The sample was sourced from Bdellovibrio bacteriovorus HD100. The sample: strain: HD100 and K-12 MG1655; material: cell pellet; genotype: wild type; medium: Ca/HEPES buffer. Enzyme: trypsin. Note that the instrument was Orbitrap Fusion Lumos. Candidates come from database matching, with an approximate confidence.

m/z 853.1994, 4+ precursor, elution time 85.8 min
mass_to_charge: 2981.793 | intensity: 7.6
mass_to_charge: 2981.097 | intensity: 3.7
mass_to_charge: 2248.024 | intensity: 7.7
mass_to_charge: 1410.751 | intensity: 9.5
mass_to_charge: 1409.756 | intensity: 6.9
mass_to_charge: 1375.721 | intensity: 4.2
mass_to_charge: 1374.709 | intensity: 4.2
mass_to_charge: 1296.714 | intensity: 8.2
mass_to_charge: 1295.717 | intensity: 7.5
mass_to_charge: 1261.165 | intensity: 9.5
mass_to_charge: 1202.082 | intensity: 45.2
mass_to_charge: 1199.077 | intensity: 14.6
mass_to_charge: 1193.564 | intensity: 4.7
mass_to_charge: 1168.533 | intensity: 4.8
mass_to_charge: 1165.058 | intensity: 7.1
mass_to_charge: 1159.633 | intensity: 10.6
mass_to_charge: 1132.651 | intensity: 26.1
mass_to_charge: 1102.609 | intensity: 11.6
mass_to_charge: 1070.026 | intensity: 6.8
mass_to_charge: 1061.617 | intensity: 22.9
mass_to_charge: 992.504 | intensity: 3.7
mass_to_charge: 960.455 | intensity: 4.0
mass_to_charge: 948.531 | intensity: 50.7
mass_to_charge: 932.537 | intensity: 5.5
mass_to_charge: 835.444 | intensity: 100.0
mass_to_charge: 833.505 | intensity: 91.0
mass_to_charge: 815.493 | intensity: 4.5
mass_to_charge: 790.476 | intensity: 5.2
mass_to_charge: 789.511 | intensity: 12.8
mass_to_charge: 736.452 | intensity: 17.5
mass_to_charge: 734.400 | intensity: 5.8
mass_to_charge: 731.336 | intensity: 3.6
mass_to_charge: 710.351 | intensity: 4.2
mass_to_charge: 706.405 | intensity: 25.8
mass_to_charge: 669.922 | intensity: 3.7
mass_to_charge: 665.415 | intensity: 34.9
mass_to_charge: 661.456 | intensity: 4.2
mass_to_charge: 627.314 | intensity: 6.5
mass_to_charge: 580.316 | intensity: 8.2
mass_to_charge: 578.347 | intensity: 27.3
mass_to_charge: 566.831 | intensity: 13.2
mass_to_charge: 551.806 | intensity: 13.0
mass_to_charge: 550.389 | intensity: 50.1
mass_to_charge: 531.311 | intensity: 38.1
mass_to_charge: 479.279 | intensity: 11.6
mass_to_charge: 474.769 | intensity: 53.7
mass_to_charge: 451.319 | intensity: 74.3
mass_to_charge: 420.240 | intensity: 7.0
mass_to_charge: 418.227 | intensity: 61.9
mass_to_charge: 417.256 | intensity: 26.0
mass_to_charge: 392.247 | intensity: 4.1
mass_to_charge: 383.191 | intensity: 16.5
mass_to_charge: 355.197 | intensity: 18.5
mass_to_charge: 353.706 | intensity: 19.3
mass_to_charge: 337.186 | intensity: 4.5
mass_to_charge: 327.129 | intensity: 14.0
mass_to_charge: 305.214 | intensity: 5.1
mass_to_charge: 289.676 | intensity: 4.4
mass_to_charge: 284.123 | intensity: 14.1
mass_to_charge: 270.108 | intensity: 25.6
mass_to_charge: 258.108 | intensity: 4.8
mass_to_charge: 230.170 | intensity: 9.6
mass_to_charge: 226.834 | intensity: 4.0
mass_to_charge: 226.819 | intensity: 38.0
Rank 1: (+304.21)-SSVQEILAYNPDGIMLTNGPGDPADVK(+304.21) [very high]
Modified residues: a TMTpro tag on the N-terminus and a TMTpro tag on K27; Elemental formula: C137[13C]14H243N33[15N]4O49S; Calculated mass: 3408.7732 Da; Share of listed intensity explained: 68%; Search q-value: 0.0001; Taxon: Bdellovibrio bacteriovorus
Assignments: 451.32 = y1 +K(+304.21); 550.39 = y2 +V; 665.42 = y3 +D; 736.45 = y4 +A; 833.51 = y5 +P; 417.26 = y5 2+; 474.77 = y6 2+ +D; 1102.61 = y8 +PG; 551.81 = y8 2+; 1159.63 = y9 +G; 580.32 = y9 2+; 1374.71 = y11 +TN; 392.25 = b1 +(+304.21)-S; 479.28 = b2 +S; 578.35 = b3 +V; 706.41 = b4 +Q; 835.44 = b5 +E; 948.53 = b6 +I; 1061.62 = b7 +L; 1132.65 = b8 +A; 1295.72 = b9 +Y; 1409.76 = b10 +N; 815.49 = y5-H2O; 992.50 = y17-NH3 2+; 258.11 = int(QE); 270.11 = int(PDG); 284.12 = int(DPA); 327.13 = int(NPD); 383.19 = int(PDGI); 627.31 = int(PDGIML); 305.21 = tag ion; 1296.71 = b9 13C; 1375.72 = y11 13C; 1410.75 = b10 13C